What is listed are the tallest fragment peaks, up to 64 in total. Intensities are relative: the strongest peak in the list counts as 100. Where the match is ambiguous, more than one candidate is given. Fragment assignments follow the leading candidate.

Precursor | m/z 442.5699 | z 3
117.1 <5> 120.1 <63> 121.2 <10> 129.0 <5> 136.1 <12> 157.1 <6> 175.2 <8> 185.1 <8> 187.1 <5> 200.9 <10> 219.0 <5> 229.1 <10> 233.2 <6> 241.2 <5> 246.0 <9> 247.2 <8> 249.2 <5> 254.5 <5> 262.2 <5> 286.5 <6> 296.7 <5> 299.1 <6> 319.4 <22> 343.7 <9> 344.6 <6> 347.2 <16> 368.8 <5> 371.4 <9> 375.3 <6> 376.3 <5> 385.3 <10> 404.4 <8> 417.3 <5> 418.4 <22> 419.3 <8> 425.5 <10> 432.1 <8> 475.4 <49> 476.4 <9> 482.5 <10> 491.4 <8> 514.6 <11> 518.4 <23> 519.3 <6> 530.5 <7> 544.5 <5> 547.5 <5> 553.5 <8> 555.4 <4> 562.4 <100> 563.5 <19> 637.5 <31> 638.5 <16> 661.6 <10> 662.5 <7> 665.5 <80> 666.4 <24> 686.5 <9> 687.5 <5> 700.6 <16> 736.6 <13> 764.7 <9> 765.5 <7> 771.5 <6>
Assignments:
m/z 347.2: y3 +TRA
m/z 418.4: y4 +A
m/z 475.4: y5 +G
m/z 562.4: y6 +S
m/z 661.6: y7 +V
m/z 371.4: b3 +VRD
m/z 518.4: b4 +F
m/z 665.5: b5 +F
m/z 764.7: b6 +V
m/z 637.5: a5
m/z 120.1: immonium F
m/z 419.3: y4 isotope
m/z 476.4: y5 isotope
m/z 519.3: b4 isotope
m/z 563.5: y6 isotope
m/z 666.4: b5 isotope
Best candidate: VRDFFVSGATRA - near certain, 99%
Modified residues: none; Molecular formula: C59H92N18O17; Precursor mass error: -0.7 ppm; Explained intensity: 56%; Bonds covered: 7 of 11; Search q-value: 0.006; Organism: Methylorubrum extorquens; Measured neutral mass: 1324.688 Da; Order not shown by the fragments: V1-D3, T10-A12

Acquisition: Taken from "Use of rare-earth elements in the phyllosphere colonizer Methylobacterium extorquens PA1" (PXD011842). The biological source of the sample is Methylorubrum extorquens PA1. Recorded for this sample: strain: PA1; material: bacterial cells. Protease: trypsin. Spectra from Orbitrap Fusion, fragmentation method HCD. Fragments were measured at unit resolution, so match them within 0.5 m/z.